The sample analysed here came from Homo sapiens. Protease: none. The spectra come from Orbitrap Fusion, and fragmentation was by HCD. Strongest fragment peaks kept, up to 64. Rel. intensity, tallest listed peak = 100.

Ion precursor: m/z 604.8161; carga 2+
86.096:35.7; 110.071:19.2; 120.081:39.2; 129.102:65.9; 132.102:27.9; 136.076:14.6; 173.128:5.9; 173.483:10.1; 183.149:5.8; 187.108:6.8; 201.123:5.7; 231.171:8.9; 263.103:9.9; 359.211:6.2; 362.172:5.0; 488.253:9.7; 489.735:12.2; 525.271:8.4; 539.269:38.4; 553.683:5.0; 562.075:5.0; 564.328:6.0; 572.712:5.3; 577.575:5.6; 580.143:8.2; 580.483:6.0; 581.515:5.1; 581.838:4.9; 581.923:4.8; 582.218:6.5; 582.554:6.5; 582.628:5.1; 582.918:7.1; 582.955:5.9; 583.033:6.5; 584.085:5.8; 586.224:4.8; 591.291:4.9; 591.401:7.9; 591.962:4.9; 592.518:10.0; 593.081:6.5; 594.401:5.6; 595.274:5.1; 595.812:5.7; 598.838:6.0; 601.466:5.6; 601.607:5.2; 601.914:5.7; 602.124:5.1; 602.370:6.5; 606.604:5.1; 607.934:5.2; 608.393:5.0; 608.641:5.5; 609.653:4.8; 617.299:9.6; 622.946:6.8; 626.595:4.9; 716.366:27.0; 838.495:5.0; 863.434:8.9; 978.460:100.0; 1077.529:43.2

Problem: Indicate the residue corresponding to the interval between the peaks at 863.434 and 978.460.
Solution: Peak-to-peak difference 115.026; matches aspartate (D), residue mass 115.027.

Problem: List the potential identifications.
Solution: KMVEEVFDVL
Est. probability: 99%
Lower-ranked matches: nothing close

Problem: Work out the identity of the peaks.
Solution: 132.102 y1; 231.171 y2; 359.211 b3; 488.253 b4; 617.299 b5; 716.366 b6; 863.434 b7; 978.460 b8; 489.735 b8(2+); 1077.529 b9; 539.269 b9(2+); 595.812 prec-H2O(2+); 263.103 int. FD; 362.172 int. VFD; 86.096 imm. L/I; 120.081 imm. F

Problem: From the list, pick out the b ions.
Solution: b3, b4, b5, b6, b7, b8 and b9.

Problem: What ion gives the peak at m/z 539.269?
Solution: m/z 539.269 is assigned as b9(2+), that is, the first 9 residues (KMVEEVFDV), charge 2+.